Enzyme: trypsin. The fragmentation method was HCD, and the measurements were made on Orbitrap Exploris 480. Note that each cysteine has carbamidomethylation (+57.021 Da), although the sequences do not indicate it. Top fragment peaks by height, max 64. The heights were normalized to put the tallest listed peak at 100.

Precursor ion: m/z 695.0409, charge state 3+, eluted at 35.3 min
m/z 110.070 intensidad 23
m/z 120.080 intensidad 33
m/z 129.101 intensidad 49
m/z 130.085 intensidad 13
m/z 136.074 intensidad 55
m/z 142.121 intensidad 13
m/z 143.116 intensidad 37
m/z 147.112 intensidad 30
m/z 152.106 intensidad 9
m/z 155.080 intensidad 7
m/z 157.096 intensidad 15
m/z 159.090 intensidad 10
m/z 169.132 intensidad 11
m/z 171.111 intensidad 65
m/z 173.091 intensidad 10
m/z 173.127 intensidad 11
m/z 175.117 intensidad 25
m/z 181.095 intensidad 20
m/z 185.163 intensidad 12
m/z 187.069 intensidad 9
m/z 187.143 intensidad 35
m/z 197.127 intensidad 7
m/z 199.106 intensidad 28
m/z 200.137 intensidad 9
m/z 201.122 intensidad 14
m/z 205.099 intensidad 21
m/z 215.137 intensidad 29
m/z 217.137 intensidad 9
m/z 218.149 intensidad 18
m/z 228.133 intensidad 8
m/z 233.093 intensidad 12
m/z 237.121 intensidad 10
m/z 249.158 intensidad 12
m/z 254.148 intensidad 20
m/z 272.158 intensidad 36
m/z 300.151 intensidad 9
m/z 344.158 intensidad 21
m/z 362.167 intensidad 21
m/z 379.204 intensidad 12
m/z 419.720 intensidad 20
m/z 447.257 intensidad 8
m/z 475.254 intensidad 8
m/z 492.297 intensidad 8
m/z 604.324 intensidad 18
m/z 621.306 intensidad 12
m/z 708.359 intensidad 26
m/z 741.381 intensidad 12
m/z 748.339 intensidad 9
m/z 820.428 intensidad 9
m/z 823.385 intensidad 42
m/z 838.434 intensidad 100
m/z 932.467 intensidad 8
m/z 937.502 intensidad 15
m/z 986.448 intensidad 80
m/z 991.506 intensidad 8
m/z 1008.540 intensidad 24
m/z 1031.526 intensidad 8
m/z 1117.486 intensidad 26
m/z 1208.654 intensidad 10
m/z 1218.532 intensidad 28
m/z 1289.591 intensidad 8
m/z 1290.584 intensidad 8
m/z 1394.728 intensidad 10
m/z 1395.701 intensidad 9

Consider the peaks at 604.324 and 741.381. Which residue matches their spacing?
Observed difference: 137.057. Matching residue: histidine (H). Residue mass: 137.059.

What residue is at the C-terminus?
K (lysine).

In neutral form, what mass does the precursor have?
2082.101 Da, found by subtracting 1.00728 from the m/z and multiplying the difference by 3.

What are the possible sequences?
LTPTYLGESIAVPHGTVEAK [confident]

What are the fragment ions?
y1 147.11, y2 218.15, y6 604.32, y7 741.38, y8 838.43, y8++ 419.72, y9 937.50, y10 1008.54, y12 1208.65, y14 1394.73, b2 215.14, y1-H2O 129.10, y1-NH3 130.09, y2-H2O 200.14, y2-NH3 201.12, y8-H2O 820.43, y10-NH3 991.51, b2-H2O 197.13, a2 187.14, int TPT 300.15, int PTY-H2O 344.16, int PTY 362.17, int PTYL 475.25, imm. H 110.07, imm. Y 136.07
Likely co-fragmented peptide: VATMYDSELGFR, charge 2, m/z 694.83; its peaks: b2 171.11, y1 175.12, b3 272.16, y3 379.20, y6 708.36, y7 823.39, y8 986.45, y9 1117.49, y10 1218.53